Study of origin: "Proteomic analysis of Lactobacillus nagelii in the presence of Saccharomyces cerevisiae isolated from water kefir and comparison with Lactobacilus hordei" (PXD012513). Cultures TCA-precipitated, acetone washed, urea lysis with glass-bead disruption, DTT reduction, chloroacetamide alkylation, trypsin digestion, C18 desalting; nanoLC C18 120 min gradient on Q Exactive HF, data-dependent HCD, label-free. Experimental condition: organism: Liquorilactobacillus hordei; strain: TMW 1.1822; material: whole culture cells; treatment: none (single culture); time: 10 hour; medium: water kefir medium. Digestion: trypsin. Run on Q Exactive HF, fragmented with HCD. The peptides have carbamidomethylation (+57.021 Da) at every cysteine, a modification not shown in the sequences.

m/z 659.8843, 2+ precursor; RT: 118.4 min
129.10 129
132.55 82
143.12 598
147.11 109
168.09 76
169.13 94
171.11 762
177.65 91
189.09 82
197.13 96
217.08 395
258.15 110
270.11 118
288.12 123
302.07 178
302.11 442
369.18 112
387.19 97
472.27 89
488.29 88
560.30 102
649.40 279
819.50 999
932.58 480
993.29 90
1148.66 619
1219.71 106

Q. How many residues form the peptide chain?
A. It has 12 residues.

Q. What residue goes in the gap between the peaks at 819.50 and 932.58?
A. That is a gap of 113.08, so it matches leucine or isoleucine (L/I) (residue mass 113.08).

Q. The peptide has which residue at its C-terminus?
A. Lysine, symbol K.

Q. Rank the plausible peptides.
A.
- VASELGIFELLK (confidence 99%)

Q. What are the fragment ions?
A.
129.10	y1-H2O
143.12	a2
147.11	y1
171.11	b2
189.09	internal SE-CO
217.08	internal SE
258.15	b3
270.11	internal ASE-H2O
288.12	internal ASE
369.18	b4-H2O
387.19	b4
649.40	y5
819.50	y7
932.58	y8
1148.66	y10
1219.71	y11

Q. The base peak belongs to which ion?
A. That's y7 at m/z 819.50, in other words the last 7 residues (GIFELLK), charge 1+.

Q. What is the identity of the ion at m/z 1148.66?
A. That peak, m/z 1148.66, is y10: the last 10 residues (SELGIFELLK), charge 1+.

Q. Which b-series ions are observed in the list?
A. b2, b3 and b4.